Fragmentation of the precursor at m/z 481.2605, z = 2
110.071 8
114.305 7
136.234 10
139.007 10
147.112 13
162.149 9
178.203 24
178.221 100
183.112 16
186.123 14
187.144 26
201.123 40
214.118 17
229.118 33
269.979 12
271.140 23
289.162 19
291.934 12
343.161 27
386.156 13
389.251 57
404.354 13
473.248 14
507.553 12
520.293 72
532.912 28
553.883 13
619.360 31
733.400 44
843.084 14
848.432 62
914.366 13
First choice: LDNVMK(gg)K (highly likely, 90%); alternatively LDNVMKK(gg) (less likely, 5%)
Too few site-determining ions to place the modification firmly.
Modified residues: a diglycine remnant of ubiquitin on K6
Calculated mass: 960.5063 Da
Precursor mass error: +0.2 ppm
Intensity explained: 51%
Protein: Syntaxin-6 (STX6, O43752)
Species: Homo sapiens
Order not shown by the fragments: none
Matched peaks for the leading candidate: 147.112 (y_1); 186.123 (internal NV-CO); 201.123 (a_2); 214.118 (internal NV); 229.118 (b_2); 343.161 (b_3); 389.251 (y_2); 520.293 (y_3); 619.360 (y_4); 733.400 (y_5); 848.432 (y_6)

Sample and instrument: Organism of origin: Homo sapiens. The peptides result from digestion with trypsin. The spectra come from Orbitrap Fusion Lumos, and fragmentation was by HCD.